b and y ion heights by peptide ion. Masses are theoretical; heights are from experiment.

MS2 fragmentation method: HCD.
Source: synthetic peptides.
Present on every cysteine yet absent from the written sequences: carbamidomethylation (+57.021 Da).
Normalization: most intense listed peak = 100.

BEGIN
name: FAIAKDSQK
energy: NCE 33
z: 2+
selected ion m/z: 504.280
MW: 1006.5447
m/e	Int.	Ion
676.362	100.0	y6
219.113	59.0	b2
789.446	55.0	y7
605.325	37.0	y5
147.113	28.0	y1
477.230	28.0	y4
362.203	24.0	y3
395.227	23.0	y7++
430.745	23.0	y8++
860.484	17.0	y8
332.197	12.0	b3
338.685	7.0	y6++
275.171	5.0	y2
646.356	5.0	b6
403.234	3.0	b4
303.166	2.0	y5++
END

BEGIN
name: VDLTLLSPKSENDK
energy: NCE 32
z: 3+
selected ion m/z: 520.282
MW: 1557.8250
m/e	Int.	Ion
904.437	100.0	y8
817.405	90.0	y7
616.330	78.0	y11++
730.386	65.0	y13++
672.872	61.0	y12++
1017.521	59.0	y9
215.103	51.0	b2
565.806	42.0	y10++
452.722	30.0	y8++
592.257	25.0	y5
409.206	20.0	y7++
509.264	18.0	y9++
1130.605	17.0	y10
147.113	14.0	y1
720.352	12.0	y6
376.183	10.0	y3
1231.653	8.0	y11
262.140	7.0	y2
328.187	4.0	b3
505.225	3.0	y4
429.234	1.0	b4
END

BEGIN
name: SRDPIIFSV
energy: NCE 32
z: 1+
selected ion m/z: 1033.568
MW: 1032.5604
m/e	Int.	Ion
359.167	100.0	b3
244.140	12.0	b2
682.388	10.0	b6
829.457	9.0	b7
916.489	9.0	b8
569.304	6.0	b5
675.408	6.0	y6
205.118	2.0	y2
352.187	2.0	y3
465.271	2.0	y4
790.435	2.0	y7
946.536	2.0	y8
END

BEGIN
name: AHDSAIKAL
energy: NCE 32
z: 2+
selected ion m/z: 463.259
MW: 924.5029
m/e	Int.	Ion
209.103	100.0	b2
482.199	65.0	b5
595.283	55.0	b6
203.139	34.0	y2
331.234	32.0	y3
362.193	25.0	b7++
324.130	24.0	b3
427.740	24.0	y8++
132.102	23.0	y1
397.711	19.0	b8++
411.162	19.0	b4
717.414	15.0	y7
723.378	7.0	b7
602.387	6.0	y6
444.318	4.0	y4
794.416	2.0	b8
515.355	1.0	y5
END

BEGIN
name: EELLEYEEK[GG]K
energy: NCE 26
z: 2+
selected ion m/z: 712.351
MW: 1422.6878
m/e	Int.	Ion
939.442	100.0	y6
810.399	85.0	y5
1052.526	58.0	y7
259.092	47.0	b2
372.177	44.0	b3
647.336	27.0	y4
1165.610	25.0	y8
583.309	20.0	y8++
389.251	14.0	y2
518.293	13.0	y3
485.261	12.0	b4
614.303	12.0	b5
147.113	8.0	y1
526.767	8.0	y7++
647.830	4.0	y9++
906.409	4.0	b7
1277.590	4.0	b9
777.367	3.0	b6
1035.452	2.0	b8
470.225	1.0	y6++
END

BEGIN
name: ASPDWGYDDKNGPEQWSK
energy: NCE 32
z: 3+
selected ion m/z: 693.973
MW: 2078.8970
m/e	Int.	Ion
855.381	100.0	y14++
762.342	88.0	y13++
831.400	76.0	y7
912.895	75.0	y15++
961.421	67.0	y16++
945.442	57.0	y8
234.145	56.0	y2
420.224	51.0	y3
159.076	42.0	b2
548.283	30.0	y4
774.378	30.0	y6
147.113	28.0	y1
594.786	24.0	y10++
1303.591	20.0	y11
652.299	11.0	y11++
733.831	11.0	y12++
1073.537	11.0	y9
1188.564	10.0	y10
537.272	9.0	y9++
END

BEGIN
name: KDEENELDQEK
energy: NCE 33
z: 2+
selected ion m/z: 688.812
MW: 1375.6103
m/e	Int.	Ion
147.113	100.0	y1
1248.523	69.9	y10
519.241	49.1	y4
632.325	35.9	y5
973.411	35.9	b8
1133.496	32.1	y9
875.411	28.3	y7
276.155	26.4	y2
404.214	26.4	y3
858.384	26.4	b7
1230.512	26.4	b10
244.129	22.6	b2
1101.469	22.6	b9
1004.453	20.8	y8
745.300	17.0	b6
373.172	13.2	b3
END

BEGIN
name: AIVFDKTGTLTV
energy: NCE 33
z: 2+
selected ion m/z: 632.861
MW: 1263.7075
m/e	Int.	Ion
185.128	100.0	b2
219.134	43.0	y2
981.525	42.0	y9
284.197	27.0	b3
834.457	26.0	y8
1080.594	23.0	y10
118.086	10.0	y1
719.430	8.0	y7
933.504	6.0	b9
1046.588	4.0	b10
775.435	3.0	b7
332.218	2.0	y3
388.221	2.0	b7++
431.265	2.0	b4
546.292	2.0	b5
674.387	2.0	b6
832.456	2.0	b8
END

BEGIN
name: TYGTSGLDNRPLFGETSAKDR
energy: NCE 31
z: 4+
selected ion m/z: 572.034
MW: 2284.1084
m/e	Int.	Ion
803.403	100.0	y14++
931.971	100.0	y17++
888.455	88.9	y16++
621.650	74.1	y17+++
745.889	66.7	y13++
674.340	55.6	y19+++
265.118	48.1	b2
576.310	33.3	y5
677.358	33.3	y6
863.422	33.3	y8
175.119	29.6	y1
859.945	29.6	y15++
339.182	25.9	y6++
592.639	25.9	y16+++
497.595	22.2	y13+++
655.333	22.2	y18+++
489.278	18.5	y4
322.140	14.8	b3
432.215	14.8	y8++
505.749	14.8	y9++
288.659	11.1	y5++
418.241	11.1	y3
610.817	11.1	y11++
804.886	11.1	b15++
806.400	11.1	y7
1010.490	11.1	y9
290.146	7.4	y2
573.632	7.4	y15+++
688.868	7.4	y12++
1011.006	7.4	y19++
1220.627	7.4	y11
403.704	3.7	y7++
535.938	3.7	y14+++
728.694	3.7	y20+++
982.495	3.7	y18++
END

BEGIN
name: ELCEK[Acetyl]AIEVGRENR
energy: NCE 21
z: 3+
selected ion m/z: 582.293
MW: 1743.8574
m/e	Int.	Ion
751.873	100.0	y12++
671.857	84.6	y11++
522.283	74.7	y9++
607.336	56.0	y10++
486.765	30.8	y8++
430.223	28.6	y7++
243.134	8.8	b2
316.167	8.8	y5++
365.701	7.7	y6++
403.165	3.3	b3
289.162	2.2	y2
808.415	2.2	y13++
END